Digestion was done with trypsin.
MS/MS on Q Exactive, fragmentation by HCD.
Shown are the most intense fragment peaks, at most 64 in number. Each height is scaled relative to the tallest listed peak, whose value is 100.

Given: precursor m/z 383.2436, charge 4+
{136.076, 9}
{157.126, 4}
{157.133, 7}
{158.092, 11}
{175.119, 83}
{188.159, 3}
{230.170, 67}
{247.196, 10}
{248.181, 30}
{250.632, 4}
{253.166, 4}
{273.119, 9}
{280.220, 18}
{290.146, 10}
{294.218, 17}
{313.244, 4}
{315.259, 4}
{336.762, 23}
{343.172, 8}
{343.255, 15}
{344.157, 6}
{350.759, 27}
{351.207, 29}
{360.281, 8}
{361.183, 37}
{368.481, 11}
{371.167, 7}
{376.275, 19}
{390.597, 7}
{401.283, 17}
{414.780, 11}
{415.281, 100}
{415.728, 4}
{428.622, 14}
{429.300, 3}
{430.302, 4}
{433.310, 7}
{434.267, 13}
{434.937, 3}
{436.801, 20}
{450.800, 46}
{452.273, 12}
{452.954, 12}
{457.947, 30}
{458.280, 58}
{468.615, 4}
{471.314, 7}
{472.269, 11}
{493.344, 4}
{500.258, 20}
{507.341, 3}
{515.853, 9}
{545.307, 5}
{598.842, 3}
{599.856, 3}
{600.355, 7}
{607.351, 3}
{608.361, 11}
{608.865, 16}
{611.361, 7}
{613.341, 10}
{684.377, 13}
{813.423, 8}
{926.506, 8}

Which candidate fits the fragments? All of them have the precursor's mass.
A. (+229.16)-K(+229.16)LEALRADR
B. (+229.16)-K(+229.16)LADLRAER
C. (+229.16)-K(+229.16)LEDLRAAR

Candidate A, (+229.16)-K(+229.16)LEALRADR. The counts of b and y ions that match are 12 for A, 5 for B and 7 for C.

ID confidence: near certain, 99%
Fragment assignments: 175.12: y1, 290.15: y2, 361.18: y3, 351.21: y6 2+, 415.73: y7 2+, 472.27: y8 2+, 294.22: b1 2+, 350.76: b2 2+, 415.28: b3 2+, 450.80: b4 2+, 507.34: b5 2+, 390.60: b6 3+, 158.09: y1-NH3, 273.12: y2-NH3, 343.17: y3-H2O, 344.16: y3-NH3, 500.26: y4-NH3, 250.63: y4-NH3 2+, 613.34: y5-NH3, 684.38: y6-NH3, 813.42: y7-NH3, 926.51: y8-NH3, 230.17: cleaved tag